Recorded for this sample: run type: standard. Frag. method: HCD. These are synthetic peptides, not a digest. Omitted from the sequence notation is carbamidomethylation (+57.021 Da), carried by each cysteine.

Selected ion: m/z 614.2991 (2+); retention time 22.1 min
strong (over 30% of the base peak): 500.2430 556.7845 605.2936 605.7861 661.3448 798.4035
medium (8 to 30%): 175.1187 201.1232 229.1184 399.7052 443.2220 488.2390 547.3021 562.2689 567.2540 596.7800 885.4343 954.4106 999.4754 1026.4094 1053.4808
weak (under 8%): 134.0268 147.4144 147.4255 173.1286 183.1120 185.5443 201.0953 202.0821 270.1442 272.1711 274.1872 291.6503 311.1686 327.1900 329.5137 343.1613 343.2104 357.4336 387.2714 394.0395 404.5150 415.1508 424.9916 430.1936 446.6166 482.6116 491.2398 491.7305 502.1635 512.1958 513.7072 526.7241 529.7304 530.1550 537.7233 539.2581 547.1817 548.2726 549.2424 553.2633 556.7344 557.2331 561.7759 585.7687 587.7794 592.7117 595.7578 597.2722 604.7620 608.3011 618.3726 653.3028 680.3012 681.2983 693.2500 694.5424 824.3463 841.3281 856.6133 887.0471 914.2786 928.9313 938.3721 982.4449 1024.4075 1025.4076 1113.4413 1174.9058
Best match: DLNSHNCLVR 99%
Modified residues: only the fixed ones | Elemental formula: C49H82N18O17S | Precursor error: +0.8 ppm | Share of listed intensity explained: 72% | Bond coverage: 9 of 9 | Observed mass: 1226.584 Da | Order not shown by the fragments: none
Matched peaks: 175.1187 y1 | 201.1232 a2 | 202.0821 internal NS | 229.1184 b2 | 274.1872 y2 | 343.1613 b3 | 387.2714 y3 | 399.7052 y6^2 | 430.1936 b4 | 443.2220 y7^2 | 491.2398 y8-18^2 | 491.7305 y8-17^2 | 500.2430 y8^2 | 539.2581 a5 | 547.3021 y4 | 548.2726 y9-17^2 | 549.2424 b5-18 | 556.7845 y9^2 | 567.2540 b5 | 605.2936 precursor-18^2 | 605.7861 precursor-17^2 | 653.3028 a6 | 661.3448 y5 | 681.2983 b6 | 798.4035 y6 | 841.3281 b7 | 885.4343 y7 | 954.4106 b8 | 982.4449 y8-17 | 999.4754 y8 | 1053.4808 b9